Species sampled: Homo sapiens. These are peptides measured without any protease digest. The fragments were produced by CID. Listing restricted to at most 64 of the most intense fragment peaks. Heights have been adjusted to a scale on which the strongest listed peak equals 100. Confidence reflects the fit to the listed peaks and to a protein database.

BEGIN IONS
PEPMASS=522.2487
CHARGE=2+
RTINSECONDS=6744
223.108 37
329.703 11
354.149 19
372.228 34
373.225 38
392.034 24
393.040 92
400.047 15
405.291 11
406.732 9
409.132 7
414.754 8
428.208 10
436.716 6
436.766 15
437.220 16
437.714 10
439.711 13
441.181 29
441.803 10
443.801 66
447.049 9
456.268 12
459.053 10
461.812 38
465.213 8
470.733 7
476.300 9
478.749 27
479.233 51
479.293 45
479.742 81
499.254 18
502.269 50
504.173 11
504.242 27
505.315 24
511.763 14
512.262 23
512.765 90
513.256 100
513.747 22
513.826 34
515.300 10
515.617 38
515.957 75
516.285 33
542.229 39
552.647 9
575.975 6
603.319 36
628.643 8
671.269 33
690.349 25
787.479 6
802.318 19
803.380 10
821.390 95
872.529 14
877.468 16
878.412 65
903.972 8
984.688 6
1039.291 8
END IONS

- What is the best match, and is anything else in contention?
  - KLMETSMGF (99%)

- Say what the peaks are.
    223.108 y2
  354.149 y3
  373.225 b3
  439.711 b8++
  441.181 y4
  502.269 b4
  542.229 y5
  603.319 b5
  671.269 y6
  690.349 b6
  802.318 y7
  803.380 b7-H2O
  821.390 b7
  878.412 b8